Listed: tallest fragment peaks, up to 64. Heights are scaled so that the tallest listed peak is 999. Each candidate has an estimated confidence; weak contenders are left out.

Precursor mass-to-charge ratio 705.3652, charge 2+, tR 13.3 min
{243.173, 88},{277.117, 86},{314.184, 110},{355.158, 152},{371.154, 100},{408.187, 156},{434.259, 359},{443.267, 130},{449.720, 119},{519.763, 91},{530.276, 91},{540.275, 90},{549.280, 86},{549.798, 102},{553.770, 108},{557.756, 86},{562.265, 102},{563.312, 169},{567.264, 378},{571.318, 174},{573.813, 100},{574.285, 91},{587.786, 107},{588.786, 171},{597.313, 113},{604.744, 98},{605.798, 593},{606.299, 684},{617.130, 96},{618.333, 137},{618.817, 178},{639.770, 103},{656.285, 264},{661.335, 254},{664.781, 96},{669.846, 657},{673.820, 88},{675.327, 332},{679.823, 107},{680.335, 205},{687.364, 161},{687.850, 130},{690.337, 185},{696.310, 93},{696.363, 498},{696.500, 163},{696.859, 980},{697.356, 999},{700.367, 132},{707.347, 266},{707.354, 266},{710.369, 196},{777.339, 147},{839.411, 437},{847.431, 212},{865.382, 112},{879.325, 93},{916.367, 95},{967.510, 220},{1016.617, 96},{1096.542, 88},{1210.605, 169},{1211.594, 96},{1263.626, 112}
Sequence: AKNEKEFESSLK
Est. probability: 0.99
Alternatives: -
Mods: none
Calculated mass: 1408.7198 Da
Precursor error: -2.8 ppm
Intensity explained: 58%
Bonds covered: 9 of 11
Neutral mass: 1408.716 Da
Residues the ladder does not order: S9-L11
Fragment annotation: 697.356 [precursor-NH3++ 13C], 696.859 [precursor-NH3++], 606.299 [y10++ 13C], 669.846 [y11++], 605.798 [y10++], 696.363 [precursor-H2O++], 839.411 [y7+], 567.264 [b10-NH3++], 434.259 [y4+], 661.335 [y11-NH3++], 967.510 [y8+], 847.431 [b7+], 710.369 [y6+], 571.318 [b5+], 563.312 [y5+], 1210.605 [y10+], 700.367 [b6+], 1263.626 [b11+], 314.184 [b3+], 540.275 [y9-NH3++], 243.173 [y2-NH3+], 1096.542 [y9+], 277.117 [int(EF)]

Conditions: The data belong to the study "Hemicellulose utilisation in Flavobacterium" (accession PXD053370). The sample under study is from Flavobacterium sp. F52. The peptides come from proteins digested with trypsin. Data acquired on Orbitrap Fusion.